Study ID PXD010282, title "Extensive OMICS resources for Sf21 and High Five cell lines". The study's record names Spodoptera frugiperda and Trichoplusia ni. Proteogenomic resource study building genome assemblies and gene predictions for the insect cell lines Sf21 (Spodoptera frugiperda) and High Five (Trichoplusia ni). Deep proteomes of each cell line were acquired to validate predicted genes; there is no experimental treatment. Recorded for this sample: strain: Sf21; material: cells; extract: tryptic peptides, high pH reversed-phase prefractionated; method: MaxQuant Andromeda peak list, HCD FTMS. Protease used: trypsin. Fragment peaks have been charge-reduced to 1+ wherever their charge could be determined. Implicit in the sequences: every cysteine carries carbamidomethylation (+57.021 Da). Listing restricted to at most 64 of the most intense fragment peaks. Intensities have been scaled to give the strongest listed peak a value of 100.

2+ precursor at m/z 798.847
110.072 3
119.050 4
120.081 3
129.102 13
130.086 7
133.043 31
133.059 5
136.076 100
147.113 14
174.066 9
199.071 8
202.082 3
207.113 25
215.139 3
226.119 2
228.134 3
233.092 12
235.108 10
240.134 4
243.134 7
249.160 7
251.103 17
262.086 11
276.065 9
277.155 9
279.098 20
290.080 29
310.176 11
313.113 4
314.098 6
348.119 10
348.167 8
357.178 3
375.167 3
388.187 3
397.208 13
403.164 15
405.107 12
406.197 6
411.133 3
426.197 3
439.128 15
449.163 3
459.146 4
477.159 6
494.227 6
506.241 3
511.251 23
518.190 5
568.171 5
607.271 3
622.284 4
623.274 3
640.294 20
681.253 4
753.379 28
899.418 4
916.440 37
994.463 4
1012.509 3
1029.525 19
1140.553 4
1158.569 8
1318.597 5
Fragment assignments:
m/z 129.102: y1-H2O+
m/z 130.086: y1-NH3+
m/z 133.043: immonium C(cam)
m/z 136.076: immonium Y
m/z 147.113: y1+
m/z 202.082: internal NS
m/z 215.139: internal EL-CO
m/z 243.134: internal EL
m/z 249.160: internal LY-CO
m/z 251.103: a2+
m/z 262.086: internal CE-CO
m/z 276.065: internal DC
m/z 277.155: internal LY
m/z 279.098: b2+
m/z 290.080: internal CE
m/z 310.176: y2+
m/z 357.178: internal LEN
m/z 388.187: internal ELY-H2O
m/z 397.208: y3+
m/z 403.164: internal CEL
m/z 405.107: internal DCE
m/z 406.197: internal ELY
m/z 411.133: a3+
m/z 439.128: b3+
m/z 494.227: y4-NH3+
m/z 511.251: y4+
m/z 518.190: internal DCEL
m/z 568.171: b4+
m/z 622.284: y5-H2O+
m/z 640.294: y5+
m/z 681.253: b5+
m/z 753.379: y6+
m/z 899.418: y7-NH3+
m/z 916.440: y7+
m/z 1029.525: y8+
m/z 1140.553: y9-H2O+
m/z 1158.569: y9+
m/z 1318.597: y10+
What it could be:
  YDCELYLENSYK	99%
PTMs: only the fixed ones
Molecular formula: C71H101N15O25S
Monoisotopic mass: 1595.6814 Da
Backbone bonds with an ion: 10 of 11